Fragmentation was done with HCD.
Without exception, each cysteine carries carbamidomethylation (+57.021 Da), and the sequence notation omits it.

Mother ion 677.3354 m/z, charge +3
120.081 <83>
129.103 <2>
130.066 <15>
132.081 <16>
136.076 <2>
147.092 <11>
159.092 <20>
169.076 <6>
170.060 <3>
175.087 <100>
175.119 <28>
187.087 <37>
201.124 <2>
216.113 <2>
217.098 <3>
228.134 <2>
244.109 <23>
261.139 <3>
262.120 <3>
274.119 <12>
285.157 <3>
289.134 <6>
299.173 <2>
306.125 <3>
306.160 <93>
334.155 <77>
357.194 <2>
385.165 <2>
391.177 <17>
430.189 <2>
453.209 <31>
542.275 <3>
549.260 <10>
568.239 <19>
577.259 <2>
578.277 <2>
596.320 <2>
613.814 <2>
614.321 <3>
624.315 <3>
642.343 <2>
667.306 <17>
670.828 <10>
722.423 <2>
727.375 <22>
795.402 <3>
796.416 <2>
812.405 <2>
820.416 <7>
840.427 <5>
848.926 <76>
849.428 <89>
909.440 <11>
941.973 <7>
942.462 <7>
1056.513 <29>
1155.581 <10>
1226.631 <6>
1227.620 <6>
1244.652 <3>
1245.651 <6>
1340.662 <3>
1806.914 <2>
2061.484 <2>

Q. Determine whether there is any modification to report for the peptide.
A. No, none.

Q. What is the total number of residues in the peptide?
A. It has 16 residues.

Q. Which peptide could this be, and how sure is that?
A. FWGWLNAVFNKVDYDR 0.99

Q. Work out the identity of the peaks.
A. y1+ at 175.119, y3+ at 453.209, y4+ at 568.239, y5+ at 667.306, y6+ at 795.402, y7+ at 909.440, y8+ at 1056.513, y9+ at 1155.581, y10+ at 1226.631, y10++ at 613.814, y11+ at 1340.662, y11++ at 670.828, y12++ at 727.375, y13++ at 820.416, y14++ at 848.926, y15++ at 941.973, b2+ at 334.155, b3+ at 391.177, b4+ at 577.259, a2+ at 306.160, a4+ at 549.260, internal WG-CO at 216.113, internal LN at 228.134, internal WG at 244.109, internal FN at 262.120, internal NAV at 285.157, internal LNA at 299.173, internal GWL at 357.194, internal WGW at 430.189, imm. F at 120.081, imm. Y at 136.076, imm. W at 159.092, y14++ M+1 at 849.428